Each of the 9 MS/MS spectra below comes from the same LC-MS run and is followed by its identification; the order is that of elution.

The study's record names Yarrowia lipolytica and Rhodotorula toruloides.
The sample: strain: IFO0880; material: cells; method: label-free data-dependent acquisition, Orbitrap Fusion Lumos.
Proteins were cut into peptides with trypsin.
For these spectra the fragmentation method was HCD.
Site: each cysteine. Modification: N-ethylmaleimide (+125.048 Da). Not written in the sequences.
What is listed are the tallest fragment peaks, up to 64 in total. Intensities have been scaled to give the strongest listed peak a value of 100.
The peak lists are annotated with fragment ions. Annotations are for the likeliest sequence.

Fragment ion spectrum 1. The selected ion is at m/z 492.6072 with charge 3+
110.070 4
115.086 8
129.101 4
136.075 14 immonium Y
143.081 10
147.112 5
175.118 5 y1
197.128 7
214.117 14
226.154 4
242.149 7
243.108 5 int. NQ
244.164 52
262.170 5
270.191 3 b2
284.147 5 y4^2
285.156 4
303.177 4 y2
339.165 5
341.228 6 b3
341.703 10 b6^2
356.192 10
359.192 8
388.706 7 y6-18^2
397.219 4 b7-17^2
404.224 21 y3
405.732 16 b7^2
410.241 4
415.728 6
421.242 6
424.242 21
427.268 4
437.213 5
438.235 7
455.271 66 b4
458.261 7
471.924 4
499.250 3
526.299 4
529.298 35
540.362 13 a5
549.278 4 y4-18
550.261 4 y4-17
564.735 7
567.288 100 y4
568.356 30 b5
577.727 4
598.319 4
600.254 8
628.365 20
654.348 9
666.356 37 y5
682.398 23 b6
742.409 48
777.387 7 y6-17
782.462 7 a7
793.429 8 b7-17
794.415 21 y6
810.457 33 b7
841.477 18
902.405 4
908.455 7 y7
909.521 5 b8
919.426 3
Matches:
* RIANINQVYTQR (0.99)
PTMs: none | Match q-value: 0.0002
Likely co-fragmented peptide: AAVNVAVDPK (2+, m/z 492.28): b2 143.08, y1 147.11, b3 242.15, y2 244.16, b4 356.19, y3 359.19, y4 458.26, b6 526.30, y5 529.30, y6 628.37, y7 742.41, y8 841.48

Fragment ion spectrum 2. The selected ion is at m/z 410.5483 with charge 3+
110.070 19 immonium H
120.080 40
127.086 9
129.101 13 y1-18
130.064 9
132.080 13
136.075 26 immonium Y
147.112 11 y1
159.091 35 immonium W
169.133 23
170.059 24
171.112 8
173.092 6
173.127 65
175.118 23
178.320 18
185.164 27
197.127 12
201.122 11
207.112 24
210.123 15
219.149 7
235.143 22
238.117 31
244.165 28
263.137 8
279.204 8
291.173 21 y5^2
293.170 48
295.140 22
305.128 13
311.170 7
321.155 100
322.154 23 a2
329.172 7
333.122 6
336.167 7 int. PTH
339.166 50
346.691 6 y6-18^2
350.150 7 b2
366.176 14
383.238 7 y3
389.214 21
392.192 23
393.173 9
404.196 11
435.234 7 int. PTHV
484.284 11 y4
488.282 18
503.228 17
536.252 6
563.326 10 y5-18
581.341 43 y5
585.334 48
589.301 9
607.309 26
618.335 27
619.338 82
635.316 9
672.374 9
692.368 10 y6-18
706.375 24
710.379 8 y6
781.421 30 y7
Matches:
* WYVAEPTHVK (0.99)
PTMs: none | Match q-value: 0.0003

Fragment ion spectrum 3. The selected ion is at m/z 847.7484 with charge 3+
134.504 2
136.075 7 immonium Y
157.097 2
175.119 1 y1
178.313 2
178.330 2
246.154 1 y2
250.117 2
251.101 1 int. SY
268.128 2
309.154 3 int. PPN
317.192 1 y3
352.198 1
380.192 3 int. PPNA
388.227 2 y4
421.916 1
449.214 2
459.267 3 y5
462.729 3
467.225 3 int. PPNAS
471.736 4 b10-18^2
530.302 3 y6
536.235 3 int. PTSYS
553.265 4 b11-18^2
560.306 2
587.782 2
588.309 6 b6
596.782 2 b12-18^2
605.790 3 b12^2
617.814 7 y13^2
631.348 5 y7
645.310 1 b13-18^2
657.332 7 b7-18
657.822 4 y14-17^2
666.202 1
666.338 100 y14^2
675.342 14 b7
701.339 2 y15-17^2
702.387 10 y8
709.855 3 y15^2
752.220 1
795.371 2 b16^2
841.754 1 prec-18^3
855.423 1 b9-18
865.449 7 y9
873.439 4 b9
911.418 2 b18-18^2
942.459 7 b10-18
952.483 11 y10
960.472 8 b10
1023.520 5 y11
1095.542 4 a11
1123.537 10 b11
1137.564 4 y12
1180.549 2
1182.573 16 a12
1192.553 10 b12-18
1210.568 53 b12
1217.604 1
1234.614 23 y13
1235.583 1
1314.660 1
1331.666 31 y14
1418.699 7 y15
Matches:
* RGSSSISPTSYSPPNASYATAAAAAR (0.99)
PTMs: none | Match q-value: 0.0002

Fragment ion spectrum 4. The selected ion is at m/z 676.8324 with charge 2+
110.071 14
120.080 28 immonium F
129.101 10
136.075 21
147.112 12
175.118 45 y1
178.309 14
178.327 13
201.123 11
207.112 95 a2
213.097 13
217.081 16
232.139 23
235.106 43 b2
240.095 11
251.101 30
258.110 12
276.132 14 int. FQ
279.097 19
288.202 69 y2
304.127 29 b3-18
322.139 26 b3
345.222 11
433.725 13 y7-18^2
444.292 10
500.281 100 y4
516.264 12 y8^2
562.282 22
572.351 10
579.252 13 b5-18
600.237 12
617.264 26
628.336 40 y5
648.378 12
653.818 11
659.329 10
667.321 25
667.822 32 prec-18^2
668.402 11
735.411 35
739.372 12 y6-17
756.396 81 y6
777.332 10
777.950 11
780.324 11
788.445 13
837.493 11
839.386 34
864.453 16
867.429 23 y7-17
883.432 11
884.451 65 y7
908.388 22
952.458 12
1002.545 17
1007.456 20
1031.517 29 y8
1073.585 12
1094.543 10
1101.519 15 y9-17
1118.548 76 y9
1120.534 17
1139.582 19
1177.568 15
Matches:
* SFSFQQQPDLR (0.99)
PTMs: none | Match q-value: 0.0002

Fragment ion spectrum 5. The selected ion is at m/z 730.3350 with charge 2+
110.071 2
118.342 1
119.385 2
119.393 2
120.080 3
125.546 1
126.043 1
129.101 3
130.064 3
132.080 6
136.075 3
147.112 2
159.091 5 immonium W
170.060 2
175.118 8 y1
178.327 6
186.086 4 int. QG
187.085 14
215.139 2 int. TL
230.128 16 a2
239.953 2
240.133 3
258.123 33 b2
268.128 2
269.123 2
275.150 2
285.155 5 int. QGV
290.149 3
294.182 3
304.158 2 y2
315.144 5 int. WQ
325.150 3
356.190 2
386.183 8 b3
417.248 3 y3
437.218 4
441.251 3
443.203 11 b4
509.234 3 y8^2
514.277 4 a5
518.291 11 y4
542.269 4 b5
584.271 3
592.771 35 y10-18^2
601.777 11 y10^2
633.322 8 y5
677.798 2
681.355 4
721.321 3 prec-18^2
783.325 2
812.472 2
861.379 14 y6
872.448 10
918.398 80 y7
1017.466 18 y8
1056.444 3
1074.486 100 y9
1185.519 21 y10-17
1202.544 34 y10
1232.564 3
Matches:
* AWQGVGCDTLER (0.99)
PTMs: only the fixed ones | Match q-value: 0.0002

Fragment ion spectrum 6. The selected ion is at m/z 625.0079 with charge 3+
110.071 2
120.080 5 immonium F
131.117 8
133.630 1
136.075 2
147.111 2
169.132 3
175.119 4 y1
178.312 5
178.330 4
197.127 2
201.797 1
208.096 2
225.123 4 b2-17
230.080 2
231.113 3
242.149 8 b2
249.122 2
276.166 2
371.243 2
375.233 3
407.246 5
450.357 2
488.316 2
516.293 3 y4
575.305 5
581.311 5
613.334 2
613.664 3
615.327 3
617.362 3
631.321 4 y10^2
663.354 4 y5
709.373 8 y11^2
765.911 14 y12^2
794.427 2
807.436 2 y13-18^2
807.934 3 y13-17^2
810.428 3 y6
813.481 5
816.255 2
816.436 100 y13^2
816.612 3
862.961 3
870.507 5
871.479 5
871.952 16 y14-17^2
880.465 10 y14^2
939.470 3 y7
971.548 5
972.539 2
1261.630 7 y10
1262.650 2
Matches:
* LQTLRPPQEFFNVQR (0.99)
PTMs: none | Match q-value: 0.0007

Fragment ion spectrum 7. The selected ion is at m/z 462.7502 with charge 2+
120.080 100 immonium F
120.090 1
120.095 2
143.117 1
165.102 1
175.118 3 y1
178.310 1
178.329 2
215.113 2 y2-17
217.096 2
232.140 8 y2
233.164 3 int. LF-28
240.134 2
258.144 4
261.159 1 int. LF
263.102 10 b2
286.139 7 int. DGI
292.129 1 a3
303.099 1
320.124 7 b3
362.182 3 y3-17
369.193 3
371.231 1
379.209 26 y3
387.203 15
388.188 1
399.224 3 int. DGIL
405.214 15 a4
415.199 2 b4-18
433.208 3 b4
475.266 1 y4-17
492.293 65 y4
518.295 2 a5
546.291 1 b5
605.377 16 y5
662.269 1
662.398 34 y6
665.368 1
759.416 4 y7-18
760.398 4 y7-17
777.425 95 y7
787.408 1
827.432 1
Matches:
* FDGILFGR (0.99)
PTMs: none | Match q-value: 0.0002

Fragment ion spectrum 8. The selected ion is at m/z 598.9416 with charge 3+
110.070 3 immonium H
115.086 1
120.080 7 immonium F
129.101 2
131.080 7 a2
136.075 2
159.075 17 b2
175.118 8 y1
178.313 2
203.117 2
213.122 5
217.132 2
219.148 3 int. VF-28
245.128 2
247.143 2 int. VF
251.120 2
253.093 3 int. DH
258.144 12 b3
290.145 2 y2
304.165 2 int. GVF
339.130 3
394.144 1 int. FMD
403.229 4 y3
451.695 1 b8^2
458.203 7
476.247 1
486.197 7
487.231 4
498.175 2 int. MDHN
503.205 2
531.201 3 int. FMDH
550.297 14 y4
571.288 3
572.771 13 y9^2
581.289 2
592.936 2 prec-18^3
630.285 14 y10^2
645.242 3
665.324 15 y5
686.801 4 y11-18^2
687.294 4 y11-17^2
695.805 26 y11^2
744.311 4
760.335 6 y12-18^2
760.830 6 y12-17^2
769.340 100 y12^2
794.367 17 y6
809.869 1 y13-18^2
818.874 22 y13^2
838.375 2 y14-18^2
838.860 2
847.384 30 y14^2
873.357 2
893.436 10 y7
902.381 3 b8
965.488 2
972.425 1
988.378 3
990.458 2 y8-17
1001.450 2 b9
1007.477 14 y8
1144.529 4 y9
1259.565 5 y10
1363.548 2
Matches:
* TGVFMDHNVEDFLDR (0.99)
PTMs: none | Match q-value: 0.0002

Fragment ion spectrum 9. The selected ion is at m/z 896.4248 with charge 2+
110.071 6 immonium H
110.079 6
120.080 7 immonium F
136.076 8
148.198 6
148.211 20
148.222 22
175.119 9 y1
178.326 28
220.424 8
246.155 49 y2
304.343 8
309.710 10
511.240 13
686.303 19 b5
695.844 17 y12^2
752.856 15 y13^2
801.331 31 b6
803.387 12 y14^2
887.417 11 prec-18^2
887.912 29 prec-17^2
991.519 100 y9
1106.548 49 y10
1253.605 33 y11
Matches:
* WTNHFDPSSLVFDAR (0.99)
PTMs: none | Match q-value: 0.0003